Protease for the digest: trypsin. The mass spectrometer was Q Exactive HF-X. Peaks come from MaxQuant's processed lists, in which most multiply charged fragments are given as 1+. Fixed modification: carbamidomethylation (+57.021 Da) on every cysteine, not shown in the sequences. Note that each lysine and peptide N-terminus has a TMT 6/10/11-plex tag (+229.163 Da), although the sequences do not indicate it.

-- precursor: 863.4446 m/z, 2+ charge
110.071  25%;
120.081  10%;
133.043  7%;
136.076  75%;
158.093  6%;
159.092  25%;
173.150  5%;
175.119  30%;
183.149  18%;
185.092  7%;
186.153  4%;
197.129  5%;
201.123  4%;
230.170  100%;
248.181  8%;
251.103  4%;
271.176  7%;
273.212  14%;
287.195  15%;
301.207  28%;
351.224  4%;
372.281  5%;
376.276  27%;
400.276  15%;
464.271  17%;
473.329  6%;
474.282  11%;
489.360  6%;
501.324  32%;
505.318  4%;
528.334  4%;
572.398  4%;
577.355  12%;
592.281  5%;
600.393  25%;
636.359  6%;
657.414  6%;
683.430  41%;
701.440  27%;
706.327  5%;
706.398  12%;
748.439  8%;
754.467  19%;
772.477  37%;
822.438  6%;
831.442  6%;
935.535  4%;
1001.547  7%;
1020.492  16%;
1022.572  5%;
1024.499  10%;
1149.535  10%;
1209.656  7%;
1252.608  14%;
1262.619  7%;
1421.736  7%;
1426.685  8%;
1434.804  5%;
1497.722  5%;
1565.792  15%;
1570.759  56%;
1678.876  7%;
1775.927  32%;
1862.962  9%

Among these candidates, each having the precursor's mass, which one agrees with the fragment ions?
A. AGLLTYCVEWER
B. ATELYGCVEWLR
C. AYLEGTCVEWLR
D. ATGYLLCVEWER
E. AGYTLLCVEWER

C
Ion matches (b and y): 2 for A, 5 for B, 11 for C, 2 for D and 2 for E.

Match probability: 0.99
Explained peaks:
230.170 cleaved tag
136.076 Imm-Y
175.119 y_1
301.207 b_1
159.092 Imm-W
464.271 b_2
1020.492 y_8
1252.608 b_9
273.212 a_1
706.398 b_4
577.355 b_3
474.282 y_3
1024.499 b_7
1149.535 y_9
271.176 y_2-NH3
1262.619 y_10
133.043 Imm-C(cam)
158.093 y_1-NH3